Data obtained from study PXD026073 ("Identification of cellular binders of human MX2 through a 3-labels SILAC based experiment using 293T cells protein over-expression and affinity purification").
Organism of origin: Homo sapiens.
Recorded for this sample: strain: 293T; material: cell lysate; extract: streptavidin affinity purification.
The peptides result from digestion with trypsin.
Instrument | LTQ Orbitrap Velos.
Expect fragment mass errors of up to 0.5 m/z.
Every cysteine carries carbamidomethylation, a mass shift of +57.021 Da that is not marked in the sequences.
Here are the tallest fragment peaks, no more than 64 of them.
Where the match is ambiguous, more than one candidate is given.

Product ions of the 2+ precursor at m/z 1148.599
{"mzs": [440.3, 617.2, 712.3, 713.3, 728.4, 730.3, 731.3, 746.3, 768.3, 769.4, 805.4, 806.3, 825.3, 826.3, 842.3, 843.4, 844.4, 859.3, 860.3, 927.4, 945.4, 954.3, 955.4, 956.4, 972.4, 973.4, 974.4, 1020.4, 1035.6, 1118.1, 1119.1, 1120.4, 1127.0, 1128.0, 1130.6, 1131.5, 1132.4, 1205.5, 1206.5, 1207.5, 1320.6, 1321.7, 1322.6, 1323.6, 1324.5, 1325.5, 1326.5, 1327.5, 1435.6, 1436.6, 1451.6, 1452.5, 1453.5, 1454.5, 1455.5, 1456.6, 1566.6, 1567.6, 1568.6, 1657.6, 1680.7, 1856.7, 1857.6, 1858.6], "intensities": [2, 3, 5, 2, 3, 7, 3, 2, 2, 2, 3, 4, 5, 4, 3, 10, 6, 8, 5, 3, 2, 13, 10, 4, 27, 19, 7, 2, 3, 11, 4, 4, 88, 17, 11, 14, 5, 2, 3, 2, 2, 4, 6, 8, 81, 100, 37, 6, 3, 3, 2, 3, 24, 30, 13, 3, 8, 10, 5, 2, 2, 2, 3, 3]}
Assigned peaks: 440.3: y3, 1324.5: y11, 1453.5: y12, 1566.6: y13, 1035.6: y17++, 617.2: b5, 730.3: b6, 843.4: b7, 972.4: b8, 1856.7: b16, 1435.6: y12-H2O, 1436.6: y12-NH3, 712.3: b6-H2O, 825.3: b7-H2O, 954.3: b8-H2O, 713.3: b6-H2O 13C, 731.3: b6 13C, 844.4: b7 13C, 955.4: b8-H2O 13C, 973.4: b8 13C, 1857.6: b16 13C
Candidate: LLCETLLEPGCQLESLWVK[Label:13C(6)15N(2)], confident, 99%
Modified residues: a heavy SILAC label on K19
Chemical formula: C96[13C]6H166N22[15N]2O31S2
Theoretical neutral mass: 2295.1734 Da
Share of listed intensity explained: 35%
Protein: Ribonuclease inhibitor (RNH1, P13489)
Residues: 303-321
Neutral mass: 2295.183 Da
Order not fixed by the main ion series: C3-T5, P9-L16, W17-K19